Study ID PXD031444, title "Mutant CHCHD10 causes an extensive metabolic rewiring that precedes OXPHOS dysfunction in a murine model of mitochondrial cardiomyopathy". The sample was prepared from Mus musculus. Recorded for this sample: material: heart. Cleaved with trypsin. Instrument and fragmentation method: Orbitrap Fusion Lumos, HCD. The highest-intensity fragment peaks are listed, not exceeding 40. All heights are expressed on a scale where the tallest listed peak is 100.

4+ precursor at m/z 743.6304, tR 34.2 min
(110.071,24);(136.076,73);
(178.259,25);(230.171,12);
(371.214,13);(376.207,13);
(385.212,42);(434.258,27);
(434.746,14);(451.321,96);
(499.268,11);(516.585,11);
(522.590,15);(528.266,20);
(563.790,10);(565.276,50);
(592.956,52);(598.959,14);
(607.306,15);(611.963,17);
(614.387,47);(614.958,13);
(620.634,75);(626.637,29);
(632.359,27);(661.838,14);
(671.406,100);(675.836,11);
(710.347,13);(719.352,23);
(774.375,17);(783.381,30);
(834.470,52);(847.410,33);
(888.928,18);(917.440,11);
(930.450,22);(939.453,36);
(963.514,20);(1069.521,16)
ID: (tmtpro)-EPTHVEESHSQQTTLEYGYK(tmtpro) [confident]
Matched intensity: 73% | Backbone bonds with an ion: 17 of 19 | From protein: Titin (Ttn, A2ASS6) | Residues: 720-739 | Taxon: Mus musculus | Residues the ladder does not order: P2-T3, T14-L15
Ion assignments: 110.071 [imm(H)]; 136.076 [imm(Y)]; 376.207 [b(4)-H2O²⁺]; 385.212 [b(4)²⁺]; 434.258 [b(1)]; 434.746 [b(5)²⁺]; 451.321 [y(1)]; 499.268 [b(6)²⁺]; 522.590 [b(11)³⁺]; 563.790 [b(7)²⁺]; 565.276 [b(12)³⁺]; 598.959 [b(13)³⁺]; 607.306 [b(8)²⁺]; 614.387 [y(2)]; 632.359 [b(3)]; 671.406 [y(3)]; 675.836 [b(9)²⁺]; 710.347 [b(10)-H2O²⁺]; 719.352 [b(10)²⁺]; 774.375 [b(11)-H2O²⁺]; 783.381 [b(11)²⁺]; 834.470 [y(4)]; 847.410 [b(12)²⁺]; 888.928 [b(13)-H2O²⁺]; 939.453 [b(14)-H2O²⁺]; 963.514 [y(5)]; 1069.521 [b(16)²⁺]